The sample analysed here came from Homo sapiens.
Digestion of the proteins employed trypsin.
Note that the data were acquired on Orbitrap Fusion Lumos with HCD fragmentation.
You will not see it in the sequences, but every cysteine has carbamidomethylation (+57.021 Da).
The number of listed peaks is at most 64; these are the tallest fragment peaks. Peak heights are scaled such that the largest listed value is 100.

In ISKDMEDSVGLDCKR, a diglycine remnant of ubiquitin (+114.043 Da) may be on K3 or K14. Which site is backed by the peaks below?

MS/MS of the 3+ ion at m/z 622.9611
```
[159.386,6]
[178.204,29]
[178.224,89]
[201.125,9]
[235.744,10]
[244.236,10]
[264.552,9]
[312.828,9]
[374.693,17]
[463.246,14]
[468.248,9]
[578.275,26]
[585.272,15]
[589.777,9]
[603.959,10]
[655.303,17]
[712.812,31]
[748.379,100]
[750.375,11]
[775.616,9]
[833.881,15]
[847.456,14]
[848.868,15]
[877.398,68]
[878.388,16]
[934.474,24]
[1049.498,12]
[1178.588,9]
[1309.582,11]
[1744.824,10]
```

Modification site K3, peptide ISK(gg)DMEDSVGLDCKR. The site that agrees with y4 at 578.275, y12^2 at 712.812 and y6 at 748.379 is K3 and not K14.

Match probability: 99%
What each peak is: b2 at 201.125 | y6^2 at 374.693 | y3 at 463.246 | y4 at 578.275 | y10^2 at 589.777 | y11^2 at 655.303 | y12^2 at 712.812 | y6 at 748.379 | y13^2 at 833.881 | y7 at 847.456 | y14^2 at 877.398 | y8 at 934.474 | y9 at 1049.498 | y11 at 1309.582